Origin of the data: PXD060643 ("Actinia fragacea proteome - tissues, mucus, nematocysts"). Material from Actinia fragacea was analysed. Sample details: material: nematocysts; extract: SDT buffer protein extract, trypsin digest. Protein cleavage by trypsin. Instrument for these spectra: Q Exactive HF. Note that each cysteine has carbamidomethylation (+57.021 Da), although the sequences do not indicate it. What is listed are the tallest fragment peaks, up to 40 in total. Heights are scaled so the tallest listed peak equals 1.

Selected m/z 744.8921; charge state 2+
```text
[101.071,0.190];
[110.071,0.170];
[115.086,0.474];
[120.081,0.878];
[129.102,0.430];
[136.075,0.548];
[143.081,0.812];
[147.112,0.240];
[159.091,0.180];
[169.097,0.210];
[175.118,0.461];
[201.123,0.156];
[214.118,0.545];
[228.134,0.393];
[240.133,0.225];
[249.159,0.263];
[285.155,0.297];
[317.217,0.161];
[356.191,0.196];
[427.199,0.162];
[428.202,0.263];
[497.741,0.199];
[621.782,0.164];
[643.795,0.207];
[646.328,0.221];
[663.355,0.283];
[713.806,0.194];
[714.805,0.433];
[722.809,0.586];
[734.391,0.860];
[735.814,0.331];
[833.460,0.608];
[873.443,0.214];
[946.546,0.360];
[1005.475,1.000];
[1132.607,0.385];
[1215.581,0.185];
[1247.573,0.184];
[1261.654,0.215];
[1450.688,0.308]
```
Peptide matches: {"LNEGELVAFNNIR": "confident"}
Precursor mass error: -2.4 ppm
Explained intensity: 33%
Cleavages seen: 7 of 12
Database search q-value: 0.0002
Measured neutral mass: 1487.770 Da
Fragment matches: 175.12 is y1 +R | 663.36 is y5 | 734.39 is y6 +A | 833.46 is y7 +V | 946.55 is y8 +L | 1132.61 is y10 +GE | 1261.65 is y11 +E | 228.13 is b2 +LN | 646.33 is y5-17 | 120.08 is Imm-F